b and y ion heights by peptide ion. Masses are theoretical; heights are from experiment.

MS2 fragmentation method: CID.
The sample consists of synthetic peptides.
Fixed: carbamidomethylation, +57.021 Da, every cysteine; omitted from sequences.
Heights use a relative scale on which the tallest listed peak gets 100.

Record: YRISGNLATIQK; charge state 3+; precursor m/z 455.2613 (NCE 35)
    (147.113,3%) "y1"
    (245.155,3%) "y4^2"
    (275.171,3%) "y2"
    (280.674,11%) "y5^2"
    (320.172,2%) "b2"
    (337.216,11%) "y6^2"
    (346.180,21%) "b6^2"
    (394.237,79%) "y7^2"
    (402.722,85%) "b7^2"
    (433.256,3%) "b3"
    (438.240,71%) "b8^2"
    (466.264,2%) "y9^2"
    (489.303,95%) "y4"
    (520.288,5%) "b4"
    (522.806,2%) "y10^2"
    (545.306,5%) "b10^2"
    (560.340,100%) "y5"
    (577.309,5%) "b5"
    (600.857,12%) "y11^2"
    (609.336,9%) "b11^2"
    (673.424,8%) "y6"
    (691.352,30%) "b6"
    (804.436,11%) "b7"
    (875.473,2%) "b8"

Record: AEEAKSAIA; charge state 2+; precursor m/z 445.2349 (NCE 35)
    (201.087,55%) "b2"
    (203.139,10%) "y2"
    (245.155,2%) "y5^2"
    (274.176,4%) "y3"
    (330.130,15%) "b3"
    (344.169,3%) "b7^2"
    (345.195,5%) "y7^2"
    (361.208,3%) "y4"
    (400.711,67%) "b8^2"
    (401.167,29%) "b4"
    (409.716,13%) "y8^2"
    (489.303,13%) "y5"
    (529.262,8%) "b5"
    (560.340,29%) "y6"
    (687.331,29%) "b7"
    (689.383,100%) "y7"
    (800.415,31%) "b8"

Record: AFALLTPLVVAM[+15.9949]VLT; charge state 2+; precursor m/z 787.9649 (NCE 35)
    (233.150,2%) "y2"
    (290.150,9%) "b3"
    (403.234,20%) "b4"
    (479.253,9%) "y4"
    (516.318,59%) "b5"
    (550.291,15%) "y5"
    (617.366,41%) "b6"
    (649.359,35%) "y6"
    (714.419,43%) "b7"
    (748.427,33%) "y7"
    (827.503,15%) "b8"
    (861.511,37%) "y8"
    (926.571,43%) "b9"
    (958.564,54%) "y9"
    (1025.639,17%) "b10"
    (1059.612,100%) "y10"
    (1096.677,9%) "b11"
    (1172.696,9%) "y11"
    (1243.712,11%) "b12"
    (1342.780,37%) "b13"
    (1356.817,11%) "y13"

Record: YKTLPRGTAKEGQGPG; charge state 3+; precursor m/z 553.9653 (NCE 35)
    (292.166,8%) "b2"
    (577.799,8%) "y12^2"
    (634.341,11%) "y13^2"
    (684.865,100%) "y14^2"
    (715.891,2%) "b13^2"
    (744.402,3%) "b14^2"
    (748.913,2%) "y15^2"

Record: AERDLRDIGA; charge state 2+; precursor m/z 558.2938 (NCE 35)
    (201.087,5%) "b2"
    (260.160,1%) "y3"
    (357.188,8%) "b3"
    (371.204,16%) "b6^2"
    (375.187,12%) "y4"
    (380.203,13%) "y7^2"
    (428.717,100%) "b7^2"
    (458.254,46%) "y8^2"
    (472.215,93%) "b4"
    (485.259,9%) "b8^2"
    (513.770,21%) "b9^2"
    (522.775,91%) "y9^2"
    (531.289,6%) "y5"
    (585.299,5%) "b5"
    (644.373,83%) "y6"
    (741.400,5%) "b6"
    (759.400,15%) "y7"
    (856.427,1%) "b7"